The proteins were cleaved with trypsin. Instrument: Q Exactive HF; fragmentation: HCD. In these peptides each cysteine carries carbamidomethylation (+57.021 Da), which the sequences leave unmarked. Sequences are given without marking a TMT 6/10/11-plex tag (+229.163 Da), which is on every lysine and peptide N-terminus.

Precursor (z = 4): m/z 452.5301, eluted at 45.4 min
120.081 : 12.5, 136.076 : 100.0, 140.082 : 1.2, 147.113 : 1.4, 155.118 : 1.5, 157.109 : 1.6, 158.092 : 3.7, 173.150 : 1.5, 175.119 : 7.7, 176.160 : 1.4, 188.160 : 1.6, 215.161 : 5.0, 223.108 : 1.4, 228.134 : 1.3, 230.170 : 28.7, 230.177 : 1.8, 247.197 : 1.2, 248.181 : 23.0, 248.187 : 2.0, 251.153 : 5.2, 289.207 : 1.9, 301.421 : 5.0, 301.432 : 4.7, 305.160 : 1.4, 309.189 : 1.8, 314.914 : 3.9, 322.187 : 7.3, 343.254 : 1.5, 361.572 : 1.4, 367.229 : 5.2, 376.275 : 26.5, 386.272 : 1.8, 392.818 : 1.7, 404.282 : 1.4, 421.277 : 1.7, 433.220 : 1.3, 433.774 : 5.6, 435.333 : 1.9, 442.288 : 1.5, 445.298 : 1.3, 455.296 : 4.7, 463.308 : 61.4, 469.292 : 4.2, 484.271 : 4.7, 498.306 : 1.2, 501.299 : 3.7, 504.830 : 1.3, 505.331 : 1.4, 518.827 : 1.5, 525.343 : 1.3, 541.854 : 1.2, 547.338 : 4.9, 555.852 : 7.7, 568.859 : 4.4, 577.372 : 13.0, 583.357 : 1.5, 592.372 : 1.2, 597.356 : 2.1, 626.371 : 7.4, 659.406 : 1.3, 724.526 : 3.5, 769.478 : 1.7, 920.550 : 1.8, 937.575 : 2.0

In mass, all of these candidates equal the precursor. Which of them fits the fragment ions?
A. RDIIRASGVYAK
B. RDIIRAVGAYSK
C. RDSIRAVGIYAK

Selected: B, RDIIRAVGAYSK.

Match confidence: very high
Fragment matches: 136.076 (imm Y), 228.134 (int(AVG)), 230.170 (intact tag), 251.153 (b2^2+), 376.275 (y1), 386.272 (b1), 433.774 (b5-NH3^2+), 442.288 (b5^2+), 445.298 (y2-H2O), 463.308 (y2), 469.292 (b6-NH3^2+), 484.271 (b2-NH3), 498.306 (int(DIIR)), 501.299 (b2), 518.827 (b7-NH3^2+), 547.338 (b8-NH3^2+), 555.852 (b8^2+), 626.371 (y3), 937.575 (b6-NH3)